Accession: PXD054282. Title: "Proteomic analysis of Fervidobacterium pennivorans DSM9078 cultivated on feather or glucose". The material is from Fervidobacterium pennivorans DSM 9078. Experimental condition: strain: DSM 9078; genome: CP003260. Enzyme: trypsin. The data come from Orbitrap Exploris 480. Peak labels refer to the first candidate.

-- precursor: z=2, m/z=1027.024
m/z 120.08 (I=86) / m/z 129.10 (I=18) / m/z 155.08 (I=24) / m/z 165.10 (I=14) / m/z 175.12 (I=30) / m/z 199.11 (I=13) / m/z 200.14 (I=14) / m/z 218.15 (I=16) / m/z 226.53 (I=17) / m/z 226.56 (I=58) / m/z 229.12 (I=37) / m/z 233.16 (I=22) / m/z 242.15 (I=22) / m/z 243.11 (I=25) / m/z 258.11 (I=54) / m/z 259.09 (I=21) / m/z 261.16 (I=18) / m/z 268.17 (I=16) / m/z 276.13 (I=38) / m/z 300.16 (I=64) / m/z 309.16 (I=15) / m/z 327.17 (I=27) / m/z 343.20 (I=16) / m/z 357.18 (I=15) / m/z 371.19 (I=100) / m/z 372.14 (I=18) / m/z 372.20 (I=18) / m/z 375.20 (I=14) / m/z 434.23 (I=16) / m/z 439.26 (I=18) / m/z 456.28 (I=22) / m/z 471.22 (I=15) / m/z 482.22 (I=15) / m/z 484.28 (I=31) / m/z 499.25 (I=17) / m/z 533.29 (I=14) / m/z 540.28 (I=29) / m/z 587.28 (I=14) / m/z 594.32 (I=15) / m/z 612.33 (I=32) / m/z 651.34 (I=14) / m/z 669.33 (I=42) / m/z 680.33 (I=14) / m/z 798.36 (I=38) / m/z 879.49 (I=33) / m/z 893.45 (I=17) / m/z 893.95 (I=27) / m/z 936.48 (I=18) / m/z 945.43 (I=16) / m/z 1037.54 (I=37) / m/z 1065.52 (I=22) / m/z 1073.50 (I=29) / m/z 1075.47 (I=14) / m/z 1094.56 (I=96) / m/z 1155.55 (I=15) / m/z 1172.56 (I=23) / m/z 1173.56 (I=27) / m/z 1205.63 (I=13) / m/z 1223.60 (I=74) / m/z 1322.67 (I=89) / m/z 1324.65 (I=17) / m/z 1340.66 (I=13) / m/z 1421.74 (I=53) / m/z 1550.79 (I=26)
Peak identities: {"120.08": "immonium F", "175.12": "y1", "233.16": "a2", "261.16": "b2", "357.18": "int. QEV", "375.20": "b3", "471.22": "int. NQEV", "680.33": "y5", "1037.54": "y8", "1094.56": "y9", "1223.60": "y10", "1322.67": "y11", "1421.74": "y12", "1550.79": "y13"}
Likeliest peptide: IFNQEVVEGPFLLNYDR
Posterior probability: 99%
Modifications: none
Elemental formula: C95H141N23O28
Theoretical neutral mass: 2052.0316 Da
Intensity explained: 32%
Backbone bonds with an ion: 10 of 16
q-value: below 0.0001
Source protein: Fibronectin type-III domain-containing protein (Ferpe_1845, H9UEF3)
Location: 99-115
Organism: Fervidobacterium pennivorans
Cleavage: one end was not made by the enzyme